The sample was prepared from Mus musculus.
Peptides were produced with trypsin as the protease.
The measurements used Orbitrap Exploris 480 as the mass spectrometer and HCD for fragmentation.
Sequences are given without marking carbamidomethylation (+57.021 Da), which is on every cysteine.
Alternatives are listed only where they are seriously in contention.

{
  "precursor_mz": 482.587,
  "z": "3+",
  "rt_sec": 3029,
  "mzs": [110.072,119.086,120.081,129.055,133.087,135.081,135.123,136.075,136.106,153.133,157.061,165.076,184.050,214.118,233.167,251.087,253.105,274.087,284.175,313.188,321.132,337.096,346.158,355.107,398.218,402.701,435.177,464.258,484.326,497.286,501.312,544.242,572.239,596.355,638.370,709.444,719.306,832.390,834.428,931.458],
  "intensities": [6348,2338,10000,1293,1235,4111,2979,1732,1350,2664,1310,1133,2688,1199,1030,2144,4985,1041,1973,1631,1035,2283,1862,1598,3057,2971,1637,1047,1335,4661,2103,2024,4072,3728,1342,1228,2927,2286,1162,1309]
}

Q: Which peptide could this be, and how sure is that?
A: EWHHFLVVNMK[+6.0201], probability 0.99

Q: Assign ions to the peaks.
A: 110.072 imm H | 120.081 imm F | 135.123 y(1)-H2O | 136.106 y(1)-NH3 | 153.133 y(1) | 214.118 int(VN) | 284.175 y(2) | 313.188 int(VVN) | 398.218 y(3) | 435.177 b(3)-H2O | 497.286 y(4) | 572.239 b(4)-H2O | 596.355 y(5) | 709.444 y(6) | 719.306 b(5)-H2O | 832.390 b(6)-H2O | 931.458 b(7)-H2O

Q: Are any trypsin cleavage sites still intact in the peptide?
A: Zero.

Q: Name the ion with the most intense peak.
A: Ion imm F is the peak at m/z 120.081: the immonium ion of phenylalanine.

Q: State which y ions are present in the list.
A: y1, y2, y3, y4, y5 and y6.